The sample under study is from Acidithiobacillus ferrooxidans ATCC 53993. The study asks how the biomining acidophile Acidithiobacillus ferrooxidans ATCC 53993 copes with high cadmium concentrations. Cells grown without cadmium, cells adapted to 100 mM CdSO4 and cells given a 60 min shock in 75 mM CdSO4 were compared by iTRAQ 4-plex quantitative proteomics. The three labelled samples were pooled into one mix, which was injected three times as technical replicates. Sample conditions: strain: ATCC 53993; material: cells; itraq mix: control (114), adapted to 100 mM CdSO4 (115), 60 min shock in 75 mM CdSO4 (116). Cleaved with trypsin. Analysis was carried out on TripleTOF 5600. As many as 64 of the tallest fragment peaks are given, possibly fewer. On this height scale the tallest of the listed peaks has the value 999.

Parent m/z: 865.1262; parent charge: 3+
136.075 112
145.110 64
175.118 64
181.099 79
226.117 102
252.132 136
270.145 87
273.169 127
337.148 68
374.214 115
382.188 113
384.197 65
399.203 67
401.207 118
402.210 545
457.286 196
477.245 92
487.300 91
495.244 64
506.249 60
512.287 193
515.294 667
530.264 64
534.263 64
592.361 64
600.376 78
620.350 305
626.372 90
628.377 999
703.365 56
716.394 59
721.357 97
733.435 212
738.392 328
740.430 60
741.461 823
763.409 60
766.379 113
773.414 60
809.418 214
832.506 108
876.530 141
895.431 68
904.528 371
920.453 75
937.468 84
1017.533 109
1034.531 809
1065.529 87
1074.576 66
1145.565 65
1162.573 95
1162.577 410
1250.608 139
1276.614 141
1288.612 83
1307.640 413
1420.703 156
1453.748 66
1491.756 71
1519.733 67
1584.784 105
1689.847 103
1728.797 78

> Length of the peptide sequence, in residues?
A total of 23 residues.

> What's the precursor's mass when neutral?
M = (m/z − 1.00728) × 3 = 2592.357 Da.

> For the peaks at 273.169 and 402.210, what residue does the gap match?
gap=129.041; residue=glutamate (E); residue mass=129.043

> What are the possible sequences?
{"[iTRAQ4plex]-GAEILLYPTAIGSEPQAPEIHSR": "secure, 99%"}

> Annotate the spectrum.
175.118 y1+ +R, 399.203 y3+ +HS, 512.287 y4+ +I, 738.392 y6+ +PE, 809.418 y7+ +A, 937.468 y8+ +Q, 1034.531 y9+ +P, 1250.608 y11+ +SE, 1307.640 y12+ +G, 1420.703 y13+ +I, 1491.756 y14+ +A, 1689.847 y16+ +PT, 273.169 b2+ +[iTRAQ4plex]-GA, 402.210 b3+ +E, 515.294 b4+ +I, 628.377 b5+ +L, 741.461 b6+ +L, 904.528 b7+ +Y, 382.188 y3-NH3+, 721.357 y6-NH3+, 920.453 y8-NH3+, 1145.565 y10-H2O+, 384.197 b3-H2O+, 374.214 a3+, 487.300 a4+, 876.530 a7+, 226.117 internal-PQ, 252.132 internal-PTA-H2O, 270.145 internal-PTA, 477.245 internal-PEIH, 136.075 imm Y, 145.110 whole tag

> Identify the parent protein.
N-carbamoylputrescine amidase (aguB, A0A2W1KDZ7), residues 168 to 190.

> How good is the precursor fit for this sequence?
Error -3.9 ppm vs. calculated m/z 865.1296.

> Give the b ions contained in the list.
b2, b3, b4, b5, b6 and b7.